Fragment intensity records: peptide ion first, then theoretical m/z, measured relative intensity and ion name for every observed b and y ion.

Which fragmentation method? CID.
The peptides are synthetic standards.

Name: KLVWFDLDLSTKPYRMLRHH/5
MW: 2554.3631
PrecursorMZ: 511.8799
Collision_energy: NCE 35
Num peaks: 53
147.071 1 y2++
156.077 8 y1
171.131 1 b3++
188.112 2 y4+++
225.122 8 y3++
242.186 44 b2
264.171 60 b4++
283.826 2 y6+++
293.136 5 y2
337.705 35 b5++
338.180 35 y7+++
341.255 127 b3
347.184 1 y5++
370.531 2 y8+++
395.218 37 b6++
413.229 2 y9+++
425.235 2 y6++
446.912 21 y10+++
449.237 64 y3
451.760 18 b7++
475.923 200 y11+++
527.334 181 b4
555.293 92 y8++
562.321 5 y4
569.643 4 b14+++
589.654 412 y14+++
609.332 8 b10++
619.340 9 y9++
621.677 5 b15+++
627.997 999 y15+++
659.856 6 b11++
665.357 5 b16+++
669.864 22 y10++
674.402 83 b5
677.019 299 y16+++
693.361 5 y5
713.380 24 y11++
739.046 44 y17+++
755.086 1 b18+++
769.922 8 y12++
772.430 7 b13++
789.429 119 b6
809.763 1 y19+++
827.436 5 y13++
849.462 1 y6
883.978 1 y14++
902.513 8 b7
941.491 1 y15++
997.532 1 b16++
1012.526 1 y7
1017.540 10 b8
1130.625 1 b9
1446.799 1 b12

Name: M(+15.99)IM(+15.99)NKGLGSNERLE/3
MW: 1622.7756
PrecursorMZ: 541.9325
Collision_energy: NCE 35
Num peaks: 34
148.060 1 y1
209.126 3 y3++
261.127 139 b2
261.145 139 y2
325.654 6 b5++
402.696 249 y7++
408.162 88 b3
410.706 128 b7++
417.246 191 y3
459.238 65 y8++
487.749 88 y9++
522.205 74 b4
539.755 1 b10++
546.288 228 y4
551.796 55 y10++
604.276 94 b11++
608.818 281 y11++
660.331 391 y5
682.326 999 b12++
682.335 999 y12++
707.321 307 b6
738.869 275 b13++
738.877 275 y13++
747.363 228 y6
804.385 566 y7
820.406 281 b7
877.427 87 b8
917.469 20 y8
964.459 20 b9
974.490 31 y9
1078.502 1 b10
1102.585 2 y10
1207.545 1 b11
1216.628 2 y11

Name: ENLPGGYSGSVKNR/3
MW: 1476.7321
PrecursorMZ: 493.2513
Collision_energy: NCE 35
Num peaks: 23
175.119 1 y1
209.132 2 y3++
244.093 22 b2
289.162 1 y2
302.182 1 y5++
330.693 2 y6++
357.177 27 b3
417.257 1 y3
454.230 2 b4
455.741 16 y8++
484.251 41 y9++
511.251 1 b5
512.762 103 y10++
516.325 1 y4
561.289 999 y11++
568.273 1 b6
595.296 1 b12++
617.831 52 y12++
652.318 1 b13++
660.379 1 y6
674.852 2 y13++
731.336 1 b7
910.474 1 y8

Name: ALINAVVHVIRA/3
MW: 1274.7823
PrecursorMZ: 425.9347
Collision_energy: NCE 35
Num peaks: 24
123.582 1 y2++
185.128 397 b2
246.156 10 y2
298.187 118 y5++
298.213 118 b3
347.722 47 y6++
359.240 48 y3
409.748 22 b8++
412.255 23 b4
458.309 26 y4
459.282 7 b9++
483.293 19 b5
515.824 1 b10++
546.338 999 y10++
582.361 8 b6
595.367 33 y5
602.880 51 y11++
681.429 4 b7
694.436 36 y6
793.504 7 y7
818.488 2 b8
864.541 4 y8
917.557 1 b9
978.584 1 y9

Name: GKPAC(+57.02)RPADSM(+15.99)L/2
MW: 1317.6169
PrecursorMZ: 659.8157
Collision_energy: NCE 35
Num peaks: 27
186.124 11 b2
279.137 10 y2
283.176 3 b3
354.214 10 b4
366.169 66 y3
384.203 6 b7++
403.197 2 y7++
477.235 19 b9++
481.196 1 y4
483.213 4 y8++
514.244 14 b5
520.751 4 b10++
552.233 5 y5
567.258 999 y10++
594.268 129 b11++
631.305 23 y11++
649.286 67 y6
670.345 52 b6
767.398 3 b7
805.387 17 y7
838.435 18 b8
953.462 126 b9
965.418 42 y8
1036.455 15 y9
1040.494 8 b10
1133.508 262 y10
1187.530 1 b11

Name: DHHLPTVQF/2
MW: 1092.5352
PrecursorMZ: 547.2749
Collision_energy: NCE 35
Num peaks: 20
166.086 28 y1
252.122 3 b4++
253.093 18 b2
294.145 99 y2
351.172 10 b6++
390.152 19 b3
393.213 15 y3
400.706 67 b7++
421.232 7 y7++
464.735 999 b8++
489.761 12 y8++
494.261 17 y4
503.236 169 b4
591.314 128 y5
600.289 11 b5
701.337 27 b6
704.398 17 y6
800.405 201 b7
841.457 19 y7
928.464 70 b8